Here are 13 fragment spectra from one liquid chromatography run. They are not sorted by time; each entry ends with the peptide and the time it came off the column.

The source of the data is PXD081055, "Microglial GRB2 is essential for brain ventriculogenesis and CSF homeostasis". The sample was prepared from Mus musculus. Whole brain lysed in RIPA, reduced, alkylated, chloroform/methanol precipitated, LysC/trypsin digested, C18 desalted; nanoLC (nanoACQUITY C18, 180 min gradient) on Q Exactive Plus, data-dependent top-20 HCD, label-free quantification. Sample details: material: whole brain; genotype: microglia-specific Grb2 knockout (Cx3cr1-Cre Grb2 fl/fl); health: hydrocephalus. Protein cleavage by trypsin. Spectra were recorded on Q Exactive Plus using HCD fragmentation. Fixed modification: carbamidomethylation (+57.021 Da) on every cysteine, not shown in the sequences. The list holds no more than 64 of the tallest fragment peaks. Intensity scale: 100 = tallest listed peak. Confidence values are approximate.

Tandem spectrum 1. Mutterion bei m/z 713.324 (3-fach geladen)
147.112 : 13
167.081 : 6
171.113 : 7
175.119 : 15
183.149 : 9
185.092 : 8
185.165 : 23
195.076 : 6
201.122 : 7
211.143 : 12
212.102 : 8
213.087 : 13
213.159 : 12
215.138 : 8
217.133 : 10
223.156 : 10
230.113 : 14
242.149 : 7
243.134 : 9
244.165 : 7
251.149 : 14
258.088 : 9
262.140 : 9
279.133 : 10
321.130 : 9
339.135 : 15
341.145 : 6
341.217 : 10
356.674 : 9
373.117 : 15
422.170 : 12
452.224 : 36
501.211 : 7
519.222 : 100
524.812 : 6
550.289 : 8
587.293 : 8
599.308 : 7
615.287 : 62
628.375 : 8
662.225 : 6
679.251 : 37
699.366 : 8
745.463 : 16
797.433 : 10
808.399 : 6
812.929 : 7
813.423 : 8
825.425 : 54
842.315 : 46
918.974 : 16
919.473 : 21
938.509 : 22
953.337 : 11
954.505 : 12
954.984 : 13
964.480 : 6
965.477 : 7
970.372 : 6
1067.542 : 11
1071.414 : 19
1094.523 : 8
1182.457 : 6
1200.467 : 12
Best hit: NSHLYPLIETQYCPCDK, fairly confident
Labelled peaks: 147.112: y1; 262.140: y2; 422.170: y3; 519.222: y4; 679.251: y5; 842.315: y6; 970.372: y7; 1071.414: y8; 1200.467: y9; 339.135: b3; 452.224: b4; 615.287: b5; 356.674: b6 2+; 825.425: b7; 938.509: b8; 1067.542: b9; 501.211: y4-H2O; 662.225: y5-NH3; 953.337: y7-NH3; 1182.457: y9-H2O; 321.130: b3-H2O; 808.399: b7-NH3; 587.293: a5; 797.433: a7; 183.149: internal PL-CO; 211.143: internal PL; 212.102: internal TQ-H2O; 215.138: internal IE-CO; 223.156: internal HL-CO; 230.113: internal TQ; 243.134: internal IE; 251.149: internal HL; 258.088: internal CP; 373.117: internal PCD
Recorded at 88.3 min

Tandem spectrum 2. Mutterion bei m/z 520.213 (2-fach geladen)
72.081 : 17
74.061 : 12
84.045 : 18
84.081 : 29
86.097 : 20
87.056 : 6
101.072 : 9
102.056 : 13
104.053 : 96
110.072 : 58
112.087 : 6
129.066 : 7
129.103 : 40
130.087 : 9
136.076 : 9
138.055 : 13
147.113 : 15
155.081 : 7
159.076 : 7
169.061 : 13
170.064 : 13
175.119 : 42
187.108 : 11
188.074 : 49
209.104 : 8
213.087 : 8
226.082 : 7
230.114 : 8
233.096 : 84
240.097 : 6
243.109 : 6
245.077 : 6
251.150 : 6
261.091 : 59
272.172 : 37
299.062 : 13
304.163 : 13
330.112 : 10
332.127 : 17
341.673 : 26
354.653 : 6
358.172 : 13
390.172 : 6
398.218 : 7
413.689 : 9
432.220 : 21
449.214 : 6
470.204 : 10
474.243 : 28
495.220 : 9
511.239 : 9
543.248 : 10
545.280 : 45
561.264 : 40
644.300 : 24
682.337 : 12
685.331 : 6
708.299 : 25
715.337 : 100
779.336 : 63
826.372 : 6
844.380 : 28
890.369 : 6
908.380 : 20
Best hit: MEAM[+15.9949]EQER, confident
Labelled peaks: 175.119: y1; 304.163: y2; 432.220: y3; 561.264: y4; 708.299: y5; 354.653: y5 2+; 779.336: y6; 390.172: y6 2+; 908.380: y7; 261.091: b2; 332.127: b3; 543.248: y4-H2O; 644.300: y5-CH4SO; 715.337: y6-CH4SO; 358.172: y6-CH4SO 2+; 844.380: y7-CH4SO; 890.369: y7-H2O; 233.096: a2; 84.045: immonium E-H2O; 101.072: immonium Q; 102.056: immonium E; 104.053: immonium M; 112.087: immonium R-NH3
Recorded at 17.6 min

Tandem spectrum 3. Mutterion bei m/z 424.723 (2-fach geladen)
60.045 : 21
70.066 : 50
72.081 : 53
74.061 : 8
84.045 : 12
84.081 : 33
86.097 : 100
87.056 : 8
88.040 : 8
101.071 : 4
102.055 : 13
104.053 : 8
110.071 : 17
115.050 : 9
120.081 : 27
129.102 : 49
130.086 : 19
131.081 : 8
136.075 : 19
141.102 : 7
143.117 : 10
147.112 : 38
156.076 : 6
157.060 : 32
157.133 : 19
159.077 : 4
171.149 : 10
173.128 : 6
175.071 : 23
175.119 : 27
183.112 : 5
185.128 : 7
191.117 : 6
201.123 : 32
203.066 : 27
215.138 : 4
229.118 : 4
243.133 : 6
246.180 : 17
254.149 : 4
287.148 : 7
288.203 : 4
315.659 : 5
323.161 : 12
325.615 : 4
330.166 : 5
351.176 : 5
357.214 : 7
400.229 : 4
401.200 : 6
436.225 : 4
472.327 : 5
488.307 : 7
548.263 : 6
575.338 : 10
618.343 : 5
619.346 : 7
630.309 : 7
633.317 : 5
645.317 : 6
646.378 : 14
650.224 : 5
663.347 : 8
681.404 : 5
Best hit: SDASLEVK, confident
Labelled peaks: 147.112: y1; 246.180: y2; 488.307: y4; 575.338: y5; 646.378: y6; 203.066: b2; 129.102: y1-H2O; 130.086: y1-NH3; 357.214: y3-H2O; 60.045: a1; 175.071: a2; 330.166: internal SLE; 401.200: internal ASLE; 72.081: immonium V; 84.045: immonium E-H2O; 84.081: immonium K-NH3; 86.097: immonium L/I; 88.040: immonium D; 102.055: immonium E
Recorded at 29.2 min

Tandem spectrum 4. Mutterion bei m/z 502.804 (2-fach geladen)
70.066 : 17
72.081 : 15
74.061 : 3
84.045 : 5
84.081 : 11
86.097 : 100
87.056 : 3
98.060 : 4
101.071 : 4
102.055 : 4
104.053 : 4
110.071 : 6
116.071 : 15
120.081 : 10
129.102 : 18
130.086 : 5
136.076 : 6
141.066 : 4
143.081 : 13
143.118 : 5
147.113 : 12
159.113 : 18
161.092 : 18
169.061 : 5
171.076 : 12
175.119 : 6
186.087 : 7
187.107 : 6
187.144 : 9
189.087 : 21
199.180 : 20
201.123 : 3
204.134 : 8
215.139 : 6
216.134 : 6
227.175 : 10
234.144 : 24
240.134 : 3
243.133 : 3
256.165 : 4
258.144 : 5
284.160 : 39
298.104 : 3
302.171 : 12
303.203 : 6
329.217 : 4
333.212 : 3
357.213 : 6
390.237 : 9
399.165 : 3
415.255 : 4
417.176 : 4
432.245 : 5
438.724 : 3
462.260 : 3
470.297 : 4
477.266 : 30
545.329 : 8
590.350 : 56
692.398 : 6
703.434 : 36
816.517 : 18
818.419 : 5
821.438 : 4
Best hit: STLIISGVSK, confident
Labelled peaks: 147.113: y1; 234.144: y2; 333.212: y3; 390.237: y4; 477.266: y5; 590.350: y6; 703.434: y7; 816.517: y8; 189.087: b2; 302.171: b3; 415.255: b4; 129.102: y1-H2O; 130.086: y1-NH3; 216.134: y2-H2O; 171.076: b2-H2O; 284.160: b3-H2O; 161.092: a2; 159.113: internal VS-CO; 187.107: internal VS; 187.144: internal TL-CO; 199.180: internal LI-CO; 201.123: internal IS; 215.139: internal TL; 227.175: internal LI; 240.134: internal ISG-H2O; 258.144: internal ISG; 357.213: internal ISGV; 72.081: immonium V; 74.061: immonium T; 84.081: immonium K-NH3; 86.097: immonium L/I
Likely co-fragmented peptide: ANEFLEVGK, charge 2, m/z 503.76; its peaks: 186.087: b2; 204.134: y2; 303.203: y3; 432.245: y4; 545.329: y5; 692.398: y6; 821.438: y7
Recorded at 65.5 min

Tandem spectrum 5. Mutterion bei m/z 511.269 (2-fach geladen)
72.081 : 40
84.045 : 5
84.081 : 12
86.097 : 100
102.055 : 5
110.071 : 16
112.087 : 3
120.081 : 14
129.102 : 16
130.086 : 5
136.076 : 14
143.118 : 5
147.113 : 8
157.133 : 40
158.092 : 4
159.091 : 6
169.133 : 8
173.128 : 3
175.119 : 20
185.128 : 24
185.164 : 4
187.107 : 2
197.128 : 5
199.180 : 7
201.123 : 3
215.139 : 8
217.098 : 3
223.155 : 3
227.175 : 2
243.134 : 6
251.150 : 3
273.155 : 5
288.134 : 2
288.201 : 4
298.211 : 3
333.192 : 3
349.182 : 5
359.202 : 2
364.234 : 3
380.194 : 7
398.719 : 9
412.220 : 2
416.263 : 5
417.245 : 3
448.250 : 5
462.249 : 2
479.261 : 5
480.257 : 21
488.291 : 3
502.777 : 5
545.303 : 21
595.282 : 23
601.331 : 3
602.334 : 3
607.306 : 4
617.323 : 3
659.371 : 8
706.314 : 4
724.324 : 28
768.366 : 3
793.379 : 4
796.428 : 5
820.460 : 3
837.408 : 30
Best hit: ALLEDGTFR, confident
Labelled peaks: 175.119: y1; 480.257: y4; 595.282: y5; 724.324: y6; 837.408: y7; 185.128: b2; 298.211: b3; 158.092: y1-NH3; 462.249: y4-H2O; 706.314: y6-H2O; 157.133: a2; 199.180: internal LL-CO; 215.139: internal LE-CO; 227.175: internal LL; 243.134: internal LE; 84.045: immonium E-H2O; 86.097: immonium L/I; 102.055: immonium E; 112.087: immonium R-NH3; 120.081: immonium F
Recorded at 72.5 min

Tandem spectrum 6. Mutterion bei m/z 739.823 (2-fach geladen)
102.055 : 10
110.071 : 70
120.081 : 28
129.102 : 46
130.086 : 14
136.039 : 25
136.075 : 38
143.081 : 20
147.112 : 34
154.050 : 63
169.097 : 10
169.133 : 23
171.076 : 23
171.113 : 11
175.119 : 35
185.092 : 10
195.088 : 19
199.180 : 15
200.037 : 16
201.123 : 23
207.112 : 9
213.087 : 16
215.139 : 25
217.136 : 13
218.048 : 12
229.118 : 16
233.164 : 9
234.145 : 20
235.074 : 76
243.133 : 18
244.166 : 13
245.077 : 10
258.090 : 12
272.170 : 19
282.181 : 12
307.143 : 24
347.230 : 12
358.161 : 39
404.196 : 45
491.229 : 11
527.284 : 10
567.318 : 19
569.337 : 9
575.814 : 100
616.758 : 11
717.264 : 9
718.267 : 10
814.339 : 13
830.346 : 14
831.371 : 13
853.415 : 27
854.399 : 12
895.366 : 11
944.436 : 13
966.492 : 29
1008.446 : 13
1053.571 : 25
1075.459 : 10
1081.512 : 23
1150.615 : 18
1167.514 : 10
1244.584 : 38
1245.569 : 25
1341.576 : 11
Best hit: HGMDEFISASPCK, confident
Labelled peaks: 147.112: y1; 307.143: y2; 404.196: y3; 491.229: y4; 1341.576: y12; 195.088: b2; 717.264: b6; 830.346: b7; 1075.459: b10; 129.102: y1-H2O; 130.086: y1-NH3; 102.055: immonium E; 110.071: immonium H; 120.081: immonium F
Recorded at 65.4 min

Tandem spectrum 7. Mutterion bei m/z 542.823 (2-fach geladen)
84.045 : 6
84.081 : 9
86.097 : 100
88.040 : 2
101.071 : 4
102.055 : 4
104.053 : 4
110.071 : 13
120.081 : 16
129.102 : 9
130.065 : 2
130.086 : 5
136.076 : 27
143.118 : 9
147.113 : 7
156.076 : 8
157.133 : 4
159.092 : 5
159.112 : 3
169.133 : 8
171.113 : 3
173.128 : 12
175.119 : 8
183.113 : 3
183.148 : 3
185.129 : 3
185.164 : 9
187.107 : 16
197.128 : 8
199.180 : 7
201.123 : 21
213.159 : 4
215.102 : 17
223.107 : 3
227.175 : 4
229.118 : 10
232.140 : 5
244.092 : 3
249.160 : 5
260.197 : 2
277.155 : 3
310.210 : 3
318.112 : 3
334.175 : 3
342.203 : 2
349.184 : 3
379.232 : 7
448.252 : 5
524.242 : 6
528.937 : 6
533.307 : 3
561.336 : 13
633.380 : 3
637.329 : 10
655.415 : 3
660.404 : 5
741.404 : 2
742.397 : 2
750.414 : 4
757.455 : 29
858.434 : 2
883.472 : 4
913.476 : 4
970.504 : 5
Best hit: DVLPVLVSSR, confident
Labelled peaks: 175.119: y1; 349.184: y3; 448.252: y4; 561.336: y5; 660.404: y6; 757.455: y7; 379.232: y7 2+; 215.102: b2; 88.040: a1; 187.107: a2; 310.210: internal VLP; 86.097: immonium L/I
Recorded at 96.8 min

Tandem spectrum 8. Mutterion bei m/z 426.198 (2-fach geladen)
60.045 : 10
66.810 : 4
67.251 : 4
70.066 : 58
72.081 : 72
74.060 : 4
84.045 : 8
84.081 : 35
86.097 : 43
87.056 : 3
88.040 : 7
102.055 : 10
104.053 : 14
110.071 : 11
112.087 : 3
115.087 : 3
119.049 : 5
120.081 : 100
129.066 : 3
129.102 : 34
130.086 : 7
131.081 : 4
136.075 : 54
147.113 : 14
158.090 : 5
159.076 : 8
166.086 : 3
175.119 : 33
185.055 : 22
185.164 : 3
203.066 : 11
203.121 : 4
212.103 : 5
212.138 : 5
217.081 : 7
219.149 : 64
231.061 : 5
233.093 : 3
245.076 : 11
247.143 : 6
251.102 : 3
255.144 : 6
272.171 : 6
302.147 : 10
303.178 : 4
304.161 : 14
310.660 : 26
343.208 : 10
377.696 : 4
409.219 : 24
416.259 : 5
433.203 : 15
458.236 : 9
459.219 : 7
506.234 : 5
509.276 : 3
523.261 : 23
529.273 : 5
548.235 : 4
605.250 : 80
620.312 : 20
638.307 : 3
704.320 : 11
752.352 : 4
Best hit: FVGDEER, confident
Labelled peaks: 175.119: y1; 433.203: y3; 605.250: y5; 704.320: y6; 247.143: b2; 304.161: b3; 548.235: b5; 158.090: y1-NH3; 219.149: a2; 217.081: internal DE-CO; 245.076: internal DE; 72.081: immonium V; 84.045: immonium E-H2O; 88.040: immonium D; 102.055: immonium E; 112.087: immonium R-NH3; 120.081: immonium F
Recorded at 23.9 min

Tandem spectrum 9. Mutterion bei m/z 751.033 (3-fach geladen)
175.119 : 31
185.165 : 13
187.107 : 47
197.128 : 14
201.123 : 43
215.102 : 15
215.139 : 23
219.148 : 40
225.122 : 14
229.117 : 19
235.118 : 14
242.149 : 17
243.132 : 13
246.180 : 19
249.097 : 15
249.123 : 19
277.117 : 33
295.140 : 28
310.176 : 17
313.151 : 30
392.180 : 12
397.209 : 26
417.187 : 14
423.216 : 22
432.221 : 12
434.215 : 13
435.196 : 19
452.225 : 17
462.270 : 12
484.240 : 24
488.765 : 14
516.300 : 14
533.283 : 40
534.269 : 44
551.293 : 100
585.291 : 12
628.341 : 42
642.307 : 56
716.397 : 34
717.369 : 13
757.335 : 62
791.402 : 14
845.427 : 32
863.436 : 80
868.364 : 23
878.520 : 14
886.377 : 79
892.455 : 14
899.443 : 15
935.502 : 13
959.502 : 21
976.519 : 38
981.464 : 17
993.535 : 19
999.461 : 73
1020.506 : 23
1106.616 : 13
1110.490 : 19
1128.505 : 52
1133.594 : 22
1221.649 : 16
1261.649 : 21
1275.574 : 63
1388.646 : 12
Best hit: QHSVVPSQIFELEDGTSSYK, confident
Labelled peaks: 310.176: y2; 397.209: y3; 484.240: y4; 585.291: y5; 642.307: y6; 757.335: y7; 886.377: y8; 999.461: y9; 1128.505: y10; 1275.574: y11; 1388.646: y12; 452.225: b4; 551.293: b5; 863.436: b8; 432.221: b8 2+; 976.519: b9; 488.765: b9 2+; 868.364: y8-H2O; 1110.490: y10-H2O; 249.097: b2-NH3; 434.215: b4-H2O; 435.196: b4-NH3; 533.283: b5-H2O; 534.269: b5-NH3; 717.369: b7-H2O; 845.427: b8-H2O; 423.216: b8-H2O 2+; 959.502: b9-NH3; 187.107: internal SV; 197.128: internal VP; 215.139: internal EL-CO; 225.122: internal EL-H2O; 242.149: internal QI; 243.132: internal EL; 249.123: internal FE-CO; 277.117: internal FE; 295.140: internal PSQ-H2O; 313.151: internal PSQ
Recorded at 109.7 min

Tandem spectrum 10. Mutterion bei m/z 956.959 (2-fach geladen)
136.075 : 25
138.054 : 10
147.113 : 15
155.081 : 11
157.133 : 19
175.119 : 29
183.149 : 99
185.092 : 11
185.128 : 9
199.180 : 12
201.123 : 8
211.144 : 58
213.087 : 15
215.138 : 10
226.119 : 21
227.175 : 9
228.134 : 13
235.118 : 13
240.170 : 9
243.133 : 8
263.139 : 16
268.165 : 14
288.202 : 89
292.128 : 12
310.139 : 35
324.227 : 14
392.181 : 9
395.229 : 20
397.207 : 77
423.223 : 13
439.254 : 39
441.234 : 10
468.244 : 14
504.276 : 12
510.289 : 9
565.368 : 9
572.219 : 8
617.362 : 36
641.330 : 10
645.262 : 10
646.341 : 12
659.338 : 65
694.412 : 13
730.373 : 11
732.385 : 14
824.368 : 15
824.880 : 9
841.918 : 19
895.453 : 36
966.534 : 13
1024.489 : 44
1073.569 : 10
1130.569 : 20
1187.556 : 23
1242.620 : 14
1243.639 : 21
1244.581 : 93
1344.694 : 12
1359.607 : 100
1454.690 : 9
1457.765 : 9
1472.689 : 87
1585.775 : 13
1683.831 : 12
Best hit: ETPILDGYEYDITDLR, confident
Labelled peaks: 175.119: y1; 288.202: y2; 504.276: y4; 617.362: y5; 732.385: y6; 895.453: y7; 1024.489: y8; 1187.556: y9; 1244.581: y10; 1359.607: y11; 1472.689: y12; 1585.775: y13; 841.918: y14 2+; 441.234: b4; 1454.690: y12-H2O; 213.087: b2-H2O; 310.139: b3-H2O; 423.223: b4-H2O; 183.149: internal PI-CO; 199.180: internal IL-CO; 211.144: internal PI; 215.138: internal IT; 227.175: internal IL; 324.227: internal PIL; 392.181: internal YDI; 439.254: internal PILD; 659.338: internal PILDGY; 136.075: immonium Y
Recorded at 128.3 min

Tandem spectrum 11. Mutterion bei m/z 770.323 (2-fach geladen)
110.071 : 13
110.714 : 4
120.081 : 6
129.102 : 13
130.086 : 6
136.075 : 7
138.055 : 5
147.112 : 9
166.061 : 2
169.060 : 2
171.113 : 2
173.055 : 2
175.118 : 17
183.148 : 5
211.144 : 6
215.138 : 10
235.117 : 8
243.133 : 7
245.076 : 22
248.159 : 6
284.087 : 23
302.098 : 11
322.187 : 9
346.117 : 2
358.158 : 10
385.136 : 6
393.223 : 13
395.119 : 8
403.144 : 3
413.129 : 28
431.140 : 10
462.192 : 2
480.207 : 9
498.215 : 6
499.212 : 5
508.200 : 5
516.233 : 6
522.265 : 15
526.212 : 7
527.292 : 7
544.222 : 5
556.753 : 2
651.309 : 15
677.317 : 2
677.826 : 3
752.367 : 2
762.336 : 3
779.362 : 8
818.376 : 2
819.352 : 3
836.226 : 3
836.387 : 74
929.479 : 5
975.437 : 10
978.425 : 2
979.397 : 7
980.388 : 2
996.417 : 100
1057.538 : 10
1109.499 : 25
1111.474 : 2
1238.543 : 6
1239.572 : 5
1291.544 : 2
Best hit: EGDELCGQEEAFR, confident
Labelled peaks: 175.118: y1; 322.187: y2; 393.223: y3; 522.265: y4; 651.309: y5; 779.362: y6; 836.387: y7; 996.417: y8; 1109.499: y9; 1238.543: y10; 302.098: b3; 431.140: b4; 544.222: b5; 762.336: y6-NH3; 818.376: y7-H2O; 979.397: y8-NH3; 169.060: b2-H2O; 284.087: b3-H2O; 413.129: b4-H2O; 526.212: b5-H2O; 403.144: a4; 173.055: internal GD; 215.138: internal EL-CO; 243.133: internal EL; 245.076: internal DE; 346.117: internal CGQ; 358.158: internal DEL; 120.081: immonium F
Recorded at 59.6 min

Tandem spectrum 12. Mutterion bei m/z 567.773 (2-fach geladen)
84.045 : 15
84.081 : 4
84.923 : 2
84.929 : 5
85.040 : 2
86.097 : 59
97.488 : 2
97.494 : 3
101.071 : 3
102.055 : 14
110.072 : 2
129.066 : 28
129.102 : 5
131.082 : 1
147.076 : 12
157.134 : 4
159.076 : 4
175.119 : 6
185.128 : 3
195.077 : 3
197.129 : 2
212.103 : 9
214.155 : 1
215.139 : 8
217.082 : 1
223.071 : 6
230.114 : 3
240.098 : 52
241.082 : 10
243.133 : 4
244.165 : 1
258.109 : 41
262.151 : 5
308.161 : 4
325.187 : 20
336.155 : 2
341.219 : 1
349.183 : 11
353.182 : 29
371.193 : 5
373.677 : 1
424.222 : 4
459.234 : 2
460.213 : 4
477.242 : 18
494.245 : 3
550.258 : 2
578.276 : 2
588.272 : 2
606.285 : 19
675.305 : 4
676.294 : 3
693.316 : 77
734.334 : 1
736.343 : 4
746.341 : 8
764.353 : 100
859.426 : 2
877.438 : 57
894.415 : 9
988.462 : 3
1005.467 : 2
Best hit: EQIASEQSSR, confident
Labelled peaks: 175.119: y1; 262.151: y2; 349.183: y3; 477.242: y4; 606.285: y5; 693.316: y6; 764.353: y7; 877.438: y8; 258.109: b2; 371.193: b3; 459.234: y4-H2O; 460.213: y4-NH3; 588.272: y5-H2O; 675.305: y6-H2O; 676.294: y6-NH3; 746.341: y7-H2O; 373.677: y7-H2O 2+; 859.426: y8-H2O; 988.462: y9-NH3; 494.245: y9-H2O 2+; 240.098: b2-H2O; 241.082: b2-NH3; 353.182: b3-H2O; 424.222: b4-H2O; 102.055: a1; 230.114: a2; 131.082: internal AS-CO; 157.134: internal IA-CO; 159.076: internal AS; 185.128: internal IA; 217.082: internal SE; 84.045: immonium E-H2O; 86.097: immonium L/I; 101.071: immonium Q
Recorded at 18.8 min

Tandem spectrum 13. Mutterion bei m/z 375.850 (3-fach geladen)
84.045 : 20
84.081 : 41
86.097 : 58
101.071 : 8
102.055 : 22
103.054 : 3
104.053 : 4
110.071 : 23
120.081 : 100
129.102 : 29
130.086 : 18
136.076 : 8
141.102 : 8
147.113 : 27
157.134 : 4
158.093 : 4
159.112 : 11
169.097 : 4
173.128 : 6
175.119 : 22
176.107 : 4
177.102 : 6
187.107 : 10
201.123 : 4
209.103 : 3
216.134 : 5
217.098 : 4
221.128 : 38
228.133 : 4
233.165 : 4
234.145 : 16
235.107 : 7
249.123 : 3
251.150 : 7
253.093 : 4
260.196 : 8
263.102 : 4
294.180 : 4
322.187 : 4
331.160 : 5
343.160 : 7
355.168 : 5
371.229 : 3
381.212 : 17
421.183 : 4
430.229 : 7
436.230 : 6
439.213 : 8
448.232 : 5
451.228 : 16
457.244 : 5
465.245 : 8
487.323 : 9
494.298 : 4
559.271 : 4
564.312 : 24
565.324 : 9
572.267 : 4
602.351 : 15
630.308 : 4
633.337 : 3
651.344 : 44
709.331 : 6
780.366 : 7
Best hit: TFPAHDYFK, confident
Labelled peaks: 147.113: y1; 294.180: y2; 457.244: y3; 572.267: y4; 709.331: y5; 355.168: y5 2+; 780.366: y6; 439.213: y7 2+; 249.123: b2; 129.102: y1-H2O; 130.086: y1-NH3; 221.128: a2; 421.183: internal PAHD; 84.081: immonium K-NH3; 110.071: immonium H; 120.081: immonium F; 136.076: immonium Y
Recorded at 61.5 min